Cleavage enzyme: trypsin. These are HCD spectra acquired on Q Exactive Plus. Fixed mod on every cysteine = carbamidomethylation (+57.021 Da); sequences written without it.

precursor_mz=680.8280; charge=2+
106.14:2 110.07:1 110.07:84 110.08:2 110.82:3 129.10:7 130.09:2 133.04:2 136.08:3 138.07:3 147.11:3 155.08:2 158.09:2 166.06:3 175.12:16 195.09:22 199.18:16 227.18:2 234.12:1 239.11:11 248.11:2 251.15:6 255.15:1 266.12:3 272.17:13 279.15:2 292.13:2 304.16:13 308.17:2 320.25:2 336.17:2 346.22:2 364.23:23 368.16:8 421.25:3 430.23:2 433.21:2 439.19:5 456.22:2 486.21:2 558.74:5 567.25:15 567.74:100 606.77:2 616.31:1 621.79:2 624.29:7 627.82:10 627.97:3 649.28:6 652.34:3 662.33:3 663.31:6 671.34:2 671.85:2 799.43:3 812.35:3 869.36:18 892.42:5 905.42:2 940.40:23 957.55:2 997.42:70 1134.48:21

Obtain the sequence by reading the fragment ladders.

Precursor m/z 680.8280 at 2+ works out to 1359.641 Da neutral mass.

We read the y series from the C-terminus, starting from water plus a proton (19.018):
y1 175.12: +156.10 = R
y2 304.16: +129.04 = E
y3 433.21: +129.05 = E
y5 649.28: +216.07 = a gap that fits D + T, or E + S (order open)
y6 812.35: +163.07 = Y
y7 869.36: +57.01 = G
y8 940.40: +71.04 = A
y9 997.42: +57.02 = G
y10 1134.48: +137.06 = H
Last y -> MH+ (whole peptide): 226.17 = possibly L/I + L/I

Start at 1.007 (a proton) and follow the b series from the N-terminus:
b2 227.18: +226.17 = possibly L/I + L/I
b3 364.23: +137.05 = H
b4 421.25: +57.02 = G

Result: [gap 226.17]HGAGY[gap 216.07]EER, incomplete where a mass is shown.

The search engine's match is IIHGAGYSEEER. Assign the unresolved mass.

226.17 = II (calculated 226.168)
216.07 = SE (calculated 216.075)
Its calculated mass is 1359.642 Da, and the precursor gives 1359.641.

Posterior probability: 99%
Peak labels: y1 = 175.12, y2 = 304.16, y3 = 433.21, y5 = 649.28, y6 = 812.35, y7 = 869.36, y8 = 940.40, y9 = 997.42, y10 = 1134.48, y10^2 = 567.74, y11^2 = 624.29, b2 = 227.18, b3 = 364.23, b4 = 421.25, y1-17 = 158.09, y10-18^2 = 558.74, b3-18 = 346.22, a2 = 199.18, int. HG = 195.09, int. IH = 251.15, int. HGA = 266.12, int. AGY = 292.13, int. IHG = 308.17, Imm-H = 110.07, Imm-Y = 136.08